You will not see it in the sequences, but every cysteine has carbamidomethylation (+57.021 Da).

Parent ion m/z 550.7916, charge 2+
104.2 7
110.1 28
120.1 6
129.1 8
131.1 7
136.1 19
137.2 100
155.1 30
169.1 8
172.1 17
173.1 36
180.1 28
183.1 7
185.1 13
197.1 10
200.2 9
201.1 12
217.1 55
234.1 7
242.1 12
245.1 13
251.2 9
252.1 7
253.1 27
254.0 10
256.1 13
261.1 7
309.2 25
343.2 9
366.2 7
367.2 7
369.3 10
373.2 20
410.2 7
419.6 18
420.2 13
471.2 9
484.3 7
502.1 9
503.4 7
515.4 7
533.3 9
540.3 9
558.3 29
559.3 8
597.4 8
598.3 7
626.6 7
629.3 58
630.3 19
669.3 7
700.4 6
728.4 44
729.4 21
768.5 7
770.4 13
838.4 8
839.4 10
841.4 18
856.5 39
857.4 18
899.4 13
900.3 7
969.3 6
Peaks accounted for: y1 +R[Label:13C(6)15N(4)] = 185.1 | y3 +AS = 343.2 | y4 +Q = 471.2 | y5 +S = 558.3 | y6 +A = 629.3 | y7 +V = 728.4 | y8 +Q = 856.5 | b2 +ML = 245.1 | b3 +Q = 373.2 | y8-H2O = 838.4 | y8-NH3 = 839.4 | b9-NH3 = 899.4 | a2 = 217.1 | a5 = 515.4 | y5+i = 559.3 | y7+i = 729.4 | y8+i = 857.4 | b9-NH3+i = 900.3
Best match: MLQVASQASR[Label:13C(6)15N(4)]
Probability correct: 99%
Alternatives: n/a
Elemental formula: C38[13C]6H79N11[15N]4O15S; Share of listed intensity explained: 37%; Backbone bonds with an ion: 7 of 9; Species: Homo sapiens; Precursor neutral mass: 1099.569 Da

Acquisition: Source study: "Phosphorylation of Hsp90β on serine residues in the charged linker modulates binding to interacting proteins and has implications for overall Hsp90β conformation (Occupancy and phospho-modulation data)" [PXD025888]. Sample species: Homo sapiens. Spectra were acquired on Orbitrap Fusion. Low-resolution MS/MS; allow 0.5 m/z on fragment masses.